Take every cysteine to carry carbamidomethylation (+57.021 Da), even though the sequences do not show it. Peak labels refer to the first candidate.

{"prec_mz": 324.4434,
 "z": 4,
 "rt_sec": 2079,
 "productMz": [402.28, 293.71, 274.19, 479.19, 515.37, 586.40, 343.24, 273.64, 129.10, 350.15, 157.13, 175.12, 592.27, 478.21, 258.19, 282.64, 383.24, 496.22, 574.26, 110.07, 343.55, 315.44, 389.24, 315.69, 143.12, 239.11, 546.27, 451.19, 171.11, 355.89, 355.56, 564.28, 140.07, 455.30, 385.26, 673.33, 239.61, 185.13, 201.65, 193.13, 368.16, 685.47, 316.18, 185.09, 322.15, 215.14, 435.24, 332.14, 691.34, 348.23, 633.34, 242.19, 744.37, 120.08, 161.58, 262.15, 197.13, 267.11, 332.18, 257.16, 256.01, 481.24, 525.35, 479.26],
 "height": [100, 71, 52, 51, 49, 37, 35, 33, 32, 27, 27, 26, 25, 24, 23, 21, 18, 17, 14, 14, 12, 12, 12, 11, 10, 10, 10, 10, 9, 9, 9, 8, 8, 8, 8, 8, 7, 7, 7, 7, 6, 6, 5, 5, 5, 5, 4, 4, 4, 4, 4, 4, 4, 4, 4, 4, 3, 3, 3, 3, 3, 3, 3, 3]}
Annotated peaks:
| m/z | ion |
|---|---|
| 274.19 | y2 +RV |
| 402.28 | y3 +K |
| 201.65 | y3²⁺ |
| 515.37 | y4 +L |
| 258.19 | y4²⁺ |
| 586.40 | y5 +A |
| 293.71 | y5²⁺ |
| 685.47 | y6 +V |
| 343.24 | y6²⁺ |
| 355.56 | y9³⁺ +HEI |
| 389.24 | y10³⁺ +T |
| 368.16 | b3 +ETH |
| 257.16 | y2-NH3 |
| 385.26 | y3-NH3 |
| 193.13 | y3-NH3²⁺ |
| 455.30 | y8-H2O²⁺ |
| 350.15 | b3-H2O |
| 479.19 | b4-H2O |
| 592.27 | b5-H2O |
| 691.34 | b6-H2O |
| 143.12 | internal VA-CO |
| 157.13 | internal AL-CO |
| 171.11 | internal VA |
| 185.13 | internal AL |
| 239.11 | internal TH |
| 242.19 | internal LK |
| 267.11 | internal HE |
| 479.26 | internal HEIV |
| 481.24 | internal THEI |
| 110.07 | H immonium |
| 355.89 | y9³⁺ isotope |
Sequence: ETHEIVALKRV
How sure: very strong, 99%
PTMs: none | Elemental formula: C57H99N17O17 | Intensity explained: 66% | Bond coverage: 8 of 10 | Protein match: Cyclin-dependent kinase 5 (CDK5, Q00535) | Species: Homo sapiens

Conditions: The sample originates from Homo sapiens. Peptide fragmentation: HCD.